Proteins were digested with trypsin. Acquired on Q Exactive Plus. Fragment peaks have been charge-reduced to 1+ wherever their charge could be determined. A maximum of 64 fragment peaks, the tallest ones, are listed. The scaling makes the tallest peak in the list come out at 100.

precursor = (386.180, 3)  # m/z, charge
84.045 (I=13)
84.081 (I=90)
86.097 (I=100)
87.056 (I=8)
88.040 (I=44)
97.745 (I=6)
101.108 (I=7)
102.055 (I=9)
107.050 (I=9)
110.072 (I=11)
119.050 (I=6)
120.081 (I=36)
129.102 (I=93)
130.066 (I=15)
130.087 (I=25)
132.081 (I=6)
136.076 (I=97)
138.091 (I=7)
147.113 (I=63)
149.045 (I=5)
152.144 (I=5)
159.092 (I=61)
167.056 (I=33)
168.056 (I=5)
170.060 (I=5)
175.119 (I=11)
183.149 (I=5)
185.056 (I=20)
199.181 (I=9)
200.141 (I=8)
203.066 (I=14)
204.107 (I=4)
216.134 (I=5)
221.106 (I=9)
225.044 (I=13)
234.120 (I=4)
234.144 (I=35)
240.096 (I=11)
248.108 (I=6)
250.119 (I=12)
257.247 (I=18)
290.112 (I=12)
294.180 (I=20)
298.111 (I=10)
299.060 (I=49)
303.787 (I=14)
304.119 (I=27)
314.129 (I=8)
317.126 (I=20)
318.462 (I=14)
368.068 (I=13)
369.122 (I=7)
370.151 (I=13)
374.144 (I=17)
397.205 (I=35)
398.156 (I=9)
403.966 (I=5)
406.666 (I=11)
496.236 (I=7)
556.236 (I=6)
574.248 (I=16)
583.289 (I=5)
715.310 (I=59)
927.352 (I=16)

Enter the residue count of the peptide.
It has 10 residues.

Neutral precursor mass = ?
Multiplying (m/z − 1.00728) by 3 gives a neutral mass of 1155.518 Da.

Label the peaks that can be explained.
147.113: y1 +K
234.144: y2 +S
397.205: y3 +Y
583.289: y4 +W
200.141: b2 +KA
574.248: b6
129.102: y1-H2O
130.087: y1-NH3
216.134: y2-H2O
221.106: b5-H2O²⁺
556.236: b6-H2O
101.108: a1
84.081: imm. K-NH3
88.040: imm. D
136.076: imm. Y
159.092: imm. W

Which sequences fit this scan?
  KADGSDWYSK (99%)